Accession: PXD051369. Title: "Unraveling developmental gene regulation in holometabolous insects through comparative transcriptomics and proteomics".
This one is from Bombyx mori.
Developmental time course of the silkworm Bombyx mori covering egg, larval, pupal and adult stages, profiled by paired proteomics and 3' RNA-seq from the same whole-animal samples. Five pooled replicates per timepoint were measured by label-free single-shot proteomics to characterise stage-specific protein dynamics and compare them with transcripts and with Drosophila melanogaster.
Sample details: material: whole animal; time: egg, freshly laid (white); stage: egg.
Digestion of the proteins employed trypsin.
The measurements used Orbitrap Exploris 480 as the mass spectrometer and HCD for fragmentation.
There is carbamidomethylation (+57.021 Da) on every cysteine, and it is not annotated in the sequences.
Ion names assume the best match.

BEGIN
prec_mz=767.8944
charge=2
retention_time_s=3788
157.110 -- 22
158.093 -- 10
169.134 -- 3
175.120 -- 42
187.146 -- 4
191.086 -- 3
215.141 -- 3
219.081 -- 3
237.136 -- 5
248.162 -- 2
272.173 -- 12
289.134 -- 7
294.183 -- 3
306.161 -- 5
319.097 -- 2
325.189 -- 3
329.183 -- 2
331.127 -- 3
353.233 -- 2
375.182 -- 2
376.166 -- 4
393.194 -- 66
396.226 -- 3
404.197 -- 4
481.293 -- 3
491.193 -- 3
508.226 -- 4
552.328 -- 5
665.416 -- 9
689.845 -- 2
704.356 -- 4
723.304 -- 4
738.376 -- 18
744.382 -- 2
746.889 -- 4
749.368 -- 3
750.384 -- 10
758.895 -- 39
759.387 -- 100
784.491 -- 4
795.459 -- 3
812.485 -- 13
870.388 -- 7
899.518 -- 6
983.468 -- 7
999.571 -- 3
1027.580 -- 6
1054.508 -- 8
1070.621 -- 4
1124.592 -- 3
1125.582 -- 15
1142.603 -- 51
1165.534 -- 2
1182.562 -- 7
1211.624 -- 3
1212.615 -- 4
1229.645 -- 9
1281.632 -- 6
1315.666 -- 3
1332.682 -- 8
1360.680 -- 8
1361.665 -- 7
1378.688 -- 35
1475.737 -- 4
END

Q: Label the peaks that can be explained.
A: 759.387 p-NH3^2+ | 393.194 y3 | 1142.603 b10 | 175.120 y1 | 758.895 p-H2O^2+ | 1378.688 y12 | 157.110 y1-H2O | 1125.582 b10-NH3 | 812.485 b7 | 158.093 y1-NH3 | 665.416 b6 | 1229.645 b11 | 1054.508 y9 | 1332.682 a12 | 1360.680 b12 | 1182.562 y10 | 289.134 y2-NH3 | 1361.665 y12-NH3 | 870.388 y7 | 983.468 y8 | 899.518 b8 | 1027.580 b9 | 1281.632 y11 | 237.136 b2-NH3 | 552.328 b5 | 306.161 y2 | 376.166 y3-NH3 | 784.491 a7 | 1212.615 b11-NH3 | 508.226 y4 | 191.086 int(SM-CO) | 331.127 int(SQD) | 481.293 b4 | 1124.592 b10-H2O | 491.193 y4-NH3 | 325.189 int(PVQ) | 1211.624 b11-H2O | 795.459 b7-NH3 | 219.081 int(SM) | 396.226 int(PVQA) | 1165.534 y10-NH3 | 353.233 b3 | 375.182 y3-H2O | 689.845 y12^2+

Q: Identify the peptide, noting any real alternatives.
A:
#1 RPVQALFSQDSMR [99%]